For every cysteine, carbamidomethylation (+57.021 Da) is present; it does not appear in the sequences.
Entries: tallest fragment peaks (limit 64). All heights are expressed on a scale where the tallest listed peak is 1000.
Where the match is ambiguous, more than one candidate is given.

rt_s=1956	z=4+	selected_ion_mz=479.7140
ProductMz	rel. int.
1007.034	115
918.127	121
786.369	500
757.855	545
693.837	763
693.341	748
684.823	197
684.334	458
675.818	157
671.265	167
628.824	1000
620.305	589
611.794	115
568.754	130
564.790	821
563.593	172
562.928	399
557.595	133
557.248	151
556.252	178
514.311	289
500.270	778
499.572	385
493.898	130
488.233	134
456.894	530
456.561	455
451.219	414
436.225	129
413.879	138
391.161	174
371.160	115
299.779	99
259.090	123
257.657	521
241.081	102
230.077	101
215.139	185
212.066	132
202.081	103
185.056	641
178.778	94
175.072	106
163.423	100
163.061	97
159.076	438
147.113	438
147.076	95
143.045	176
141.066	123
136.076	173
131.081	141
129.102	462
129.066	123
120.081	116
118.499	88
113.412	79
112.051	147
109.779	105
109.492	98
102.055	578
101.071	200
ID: NN(deam)DGEEQEVRDDNRPK [low, 50%]; alternatively N(deam)NDGEEQEVRDDNRPK [low, 45%]
Positional isomers that this scan does not fully resolve.
Protein's organism: Homo sapiens | Precursor neutral mass: 1914.827 Da
Assigned peaks (first sequence): imm(Q) 101.071; imm(E) 102.055; y1-18 129.102; y1 147.113; a2 202.081; b2-18 212.066; b2 230.077; int(EE-18) 241.081; y4^2 257.657; int(EE) 259.090; y8^2 500.270; y4 514.311; y14^3 562.928; y9^2 564.790; y10-17^2 620.305; y10^2 628.824; y11-18^2 684.334; y11-17^2 684.823; y11^2 693.341; y11^2 isotope 693.837; y12^2 757.855; y13^2 786.369

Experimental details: The sample was sourced from Homo sapiens. The sample: material: colorectal tissue, microdissected cells (FFPE); clinical group: adenoma. Proteins were digested with trypsin. Tandem mass spectra were obtained by HCD.